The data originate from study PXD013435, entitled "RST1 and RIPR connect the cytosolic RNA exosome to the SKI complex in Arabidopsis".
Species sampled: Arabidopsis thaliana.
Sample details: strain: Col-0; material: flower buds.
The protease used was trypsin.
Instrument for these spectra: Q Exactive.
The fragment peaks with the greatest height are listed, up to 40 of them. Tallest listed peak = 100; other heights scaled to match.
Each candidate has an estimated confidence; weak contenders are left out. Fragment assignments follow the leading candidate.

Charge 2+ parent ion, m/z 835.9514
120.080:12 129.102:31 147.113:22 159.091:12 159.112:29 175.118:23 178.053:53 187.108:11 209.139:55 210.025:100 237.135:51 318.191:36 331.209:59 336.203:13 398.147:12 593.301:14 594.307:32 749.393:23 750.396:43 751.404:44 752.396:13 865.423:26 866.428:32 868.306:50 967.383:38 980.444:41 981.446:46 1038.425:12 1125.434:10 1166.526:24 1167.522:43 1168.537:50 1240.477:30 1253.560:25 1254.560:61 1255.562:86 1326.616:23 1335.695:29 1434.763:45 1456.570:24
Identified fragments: 147.113 y1; 1335.695 y12; 1434.763 y13; 237.135 b2; 336.203 b3; 129.102 y1-18; 318.191 b3-18; 750.396 b7-17; 209.139 a2; 120.080 Imm-F
Sequence: HVVFGQVIEGMEVVK
Confidence in the match: 60%
Next best: another sequence or form (prob. 40%)